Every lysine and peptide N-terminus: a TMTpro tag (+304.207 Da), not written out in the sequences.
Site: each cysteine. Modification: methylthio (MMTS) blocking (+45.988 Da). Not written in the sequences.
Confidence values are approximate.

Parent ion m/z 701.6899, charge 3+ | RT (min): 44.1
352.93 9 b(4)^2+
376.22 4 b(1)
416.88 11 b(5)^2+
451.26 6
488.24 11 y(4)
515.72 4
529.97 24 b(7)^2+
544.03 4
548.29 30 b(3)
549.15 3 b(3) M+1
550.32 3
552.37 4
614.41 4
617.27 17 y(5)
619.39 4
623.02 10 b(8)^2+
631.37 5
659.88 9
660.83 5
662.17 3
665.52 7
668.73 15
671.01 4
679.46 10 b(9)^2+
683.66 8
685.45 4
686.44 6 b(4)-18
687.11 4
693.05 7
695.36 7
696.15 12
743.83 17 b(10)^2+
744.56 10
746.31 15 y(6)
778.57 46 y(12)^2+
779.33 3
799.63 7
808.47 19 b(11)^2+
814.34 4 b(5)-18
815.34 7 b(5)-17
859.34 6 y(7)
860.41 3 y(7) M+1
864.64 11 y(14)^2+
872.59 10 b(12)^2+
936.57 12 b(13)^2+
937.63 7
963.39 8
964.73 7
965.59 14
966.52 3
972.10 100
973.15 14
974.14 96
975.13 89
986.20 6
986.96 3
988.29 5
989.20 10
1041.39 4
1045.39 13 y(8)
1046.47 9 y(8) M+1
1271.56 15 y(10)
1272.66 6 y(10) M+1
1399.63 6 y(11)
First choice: AGDRQPEWLEEQQGR
Probability: 99%
Modifications: only the fixed ones
Formula: C83[13C]7H140N26[15N]2O30
Calculated monoisotopic mass: 2102.0466 Da
Precursor error: +0.6 ppm
Backbone bonds with an ion: 11 of 14
Protein: Nuclear mitotic apparatus protein 1 (NUMA1, Q14980)
Organism: Homo sapiens
Order taken from the database: G2-D3, P6-E7, G14-R15

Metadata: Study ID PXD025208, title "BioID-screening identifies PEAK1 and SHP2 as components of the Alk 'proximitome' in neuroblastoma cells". Species sampled: Homo sapiens. Experimental condition: strain: neuroblastoma cell line expressing inducible ALK-BirA*; material: cells; extract: streptavidin pull-down of biotinylated proteins. Proteolysis was carried out with trypsin. MS2 spectra: CID, acquired on Orbitrap Fusion Lumos. Fragment tolerance: 0.5 m/z.